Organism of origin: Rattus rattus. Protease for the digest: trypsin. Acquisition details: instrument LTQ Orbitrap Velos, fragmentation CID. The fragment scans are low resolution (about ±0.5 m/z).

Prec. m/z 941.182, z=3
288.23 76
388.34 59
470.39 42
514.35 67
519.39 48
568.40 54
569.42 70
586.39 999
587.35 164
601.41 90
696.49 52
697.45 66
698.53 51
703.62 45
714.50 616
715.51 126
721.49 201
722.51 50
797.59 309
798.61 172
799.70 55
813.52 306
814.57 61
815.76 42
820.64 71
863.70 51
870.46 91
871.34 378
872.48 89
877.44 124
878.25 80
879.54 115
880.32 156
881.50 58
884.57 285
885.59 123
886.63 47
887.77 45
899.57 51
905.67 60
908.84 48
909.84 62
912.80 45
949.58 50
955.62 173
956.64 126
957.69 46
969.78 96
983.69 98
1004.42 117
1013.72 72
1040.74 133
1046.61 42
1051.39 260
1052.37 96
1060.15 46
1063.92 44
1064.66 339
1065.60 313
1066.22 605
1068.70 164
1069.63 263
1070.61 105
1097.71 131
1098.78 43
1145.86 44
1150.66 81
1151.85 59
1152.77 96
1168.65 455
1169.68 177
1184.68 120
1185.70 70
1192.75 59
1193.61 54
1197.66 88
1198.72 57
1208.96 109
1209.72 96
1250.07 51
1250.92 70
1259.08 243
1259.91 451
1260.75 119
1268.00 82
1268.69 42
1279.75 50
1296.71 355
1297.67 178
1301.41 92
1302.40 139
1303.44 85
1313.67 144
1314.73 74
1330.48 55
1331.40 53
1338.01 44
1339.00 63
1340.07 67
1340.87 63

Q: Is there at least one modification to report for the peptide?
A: Yes, it carries an iTRAQ 8-plex tag on the N-terminus and an iTRAQ 8-plex tag on K9.

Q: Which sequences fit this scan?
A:
#1 [+304.2054]-TLSDVEDQK[+304.2054]ELASPVSPELR: very high, 99%

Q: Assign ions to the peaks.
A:
y2	288.23
y4	514.35
y5	601.41
y7	797.59
y8	884.57
y9	955.62
y10	1068.70
y11	1197.66
y13^2	879.54
y16^2	1051.39
y19^2	1208.96
b2	519.39
b4	721.49
b5	820.64
b6	949.58
b7	1064.66
b8	1192.75
b10^2	877.44
b12^2	969.78
b18^2	1268.00
b7-H2O	1046.61
b4 isotope	722.51
y7 isotope	798.61
y8 isotope	885.59
y9 isotope	956.64
b8 isotope	1193.61
y11 isotope	1198.72

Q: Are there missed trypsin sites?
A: 1, after K9.

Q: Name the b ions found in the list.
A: b2, b4, b5, b6, b7, b8, b10, b12 and b18.

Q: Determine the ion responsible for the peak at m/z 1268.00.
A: m/z 1268.00, ion b18^2, the first 18 residues (TLSDVEDQKELASPVSPE), charge 2+.

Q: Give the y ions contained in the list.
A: y2, y4, y5, y7, y8, y9, y10, y11, y13, y16 and y19.